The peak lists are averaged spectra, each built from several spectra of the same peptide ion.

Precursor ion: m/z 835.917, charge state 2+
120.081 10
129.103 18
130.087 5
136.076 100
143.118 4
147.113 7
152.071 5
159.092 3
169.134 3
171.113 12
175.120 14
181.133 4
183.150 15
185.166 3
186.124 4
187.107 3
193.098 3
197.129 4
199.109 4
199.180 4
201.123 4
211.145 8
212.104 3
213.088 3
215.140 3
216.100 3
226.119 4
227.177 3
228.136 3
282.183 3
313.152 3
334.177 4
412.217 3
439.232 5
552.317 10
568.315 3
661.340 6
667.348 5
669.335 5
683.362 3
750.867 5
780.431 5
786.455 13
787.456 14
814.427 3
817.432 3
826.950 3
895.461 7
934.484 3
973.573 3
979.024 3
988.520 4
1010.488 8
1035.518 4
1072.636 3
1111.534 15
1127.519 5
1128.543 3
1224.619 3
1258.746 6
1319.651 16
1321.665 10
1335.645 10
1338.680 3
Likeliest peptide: LGYP[Oxidation]ITDDLDIYTR (firm, 99%)
Formula: C75H115N17O26
Calculated mass: 1669.8199 Da
Organism: Escherichia coli
Stretches of unproven order: L1-G2, Y12-T13
Explained peaks:
120.081 10 unknown
129.103 18 unknown
130.087 5 unknown
136.076 100 imm(Y)
143.118 4 a(2)
147.113 7 unknown
152.071 5 unknown
159.092 3 unknown
169.134 3 unknown
171.113 12 b(2)
175.120 14 y(1)
181.133 4 unknown
183.150 15 unknown
185.166 3 unknown
186.124 4 unknown
187.107 3 unknown
193.098 3 unknown
197.129 4 internal IT-H2O
199.109 4 unknown
199.180 4 unknown
201.123 4 unknown
211.145 8 unknown
212.104 3 unknown
213.088 3 unknown
215.140 3 internal IT
216.100 3 unknown
226.119 4 unknown
227.177 3 unknown
228.136 3 unknown
282.183 3 unknown
313.152 3 unknown
334.177 4 b(3)
412.217 3 unknown
439.232 5 y(3)
552.317 10 y(4)
568.315 3 unknown
661.340 6 unknown
667.348 5 y(5)
669.335 5 y(11)++
683.362 3 unknown
750.867 5 y(12)++
780.431 5 y(6)
786.455 13 unknown
787.456 14 unknown
814.427 3 unknown
817.432 3 unknown
826.950 3 unknown
895.461 7 y(7)
934.484 3 unknown
973.573 3 unknown
979.024 3 unknown
988.520 4 unknown
1010.488 8 y(8)
1035.518 4 unknown
1072.636 3 unknown
1111.534 15 y(9)
1127.519 5 unknown
1128.543 3 unknown
1224.619 3 y(10)
1258.746 6 unknown
1319.651 16 y(11)-H2O
1321.665 10 unknown
1335.645 10 unknown
1338.680 3 unknown

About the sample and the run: Organism: Escherichia coli. The experiment used HCD for fragmentation.